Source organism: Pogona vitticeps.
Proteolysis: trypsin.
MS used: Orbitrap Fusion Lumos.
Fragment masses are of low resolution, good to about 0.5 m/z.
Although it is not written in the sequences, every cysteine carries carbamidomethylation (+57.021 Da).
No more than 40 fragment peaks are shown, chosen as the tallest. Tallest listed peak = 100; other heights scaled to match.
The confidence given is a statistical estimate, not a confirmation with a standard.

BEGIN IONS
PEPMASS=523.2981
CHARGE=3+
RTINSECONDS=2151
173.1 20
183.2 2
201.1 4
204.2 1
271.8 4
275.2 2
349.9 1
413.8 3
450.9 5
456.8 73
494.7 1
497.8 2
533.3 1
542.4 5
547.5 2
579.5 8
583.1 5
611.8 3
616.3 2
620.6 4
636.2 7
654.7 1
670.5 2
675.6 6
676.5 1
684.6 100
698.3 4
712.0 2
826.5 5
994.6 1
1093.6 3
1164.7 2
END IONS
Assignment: SIPISREDKPAVAGK (almost certain)
Mods: none
Formula: C68H118N20O22
Calculated mass: 1566.8730 Da
Precursor mass error: -0.3 ppm
Matched intensity: 83%
Bond coverage: 7 of 14
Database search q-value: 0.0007
Order not fixed by the main ion series: S1-I2, S5-D8, P10-V12, G14-K15
Ion assignments:
204.2: y(2)+
275.2: y(3)+
542.4: y(6)+
271.8: y(6)++
670.5: y(7)+
579.5: y(11)++
636.2: y(12)++
684.6: y(13)++
456.8: y(13)+++
201.1: b(2)+
675.6: y(13)-H2O++
173.1: a(2)+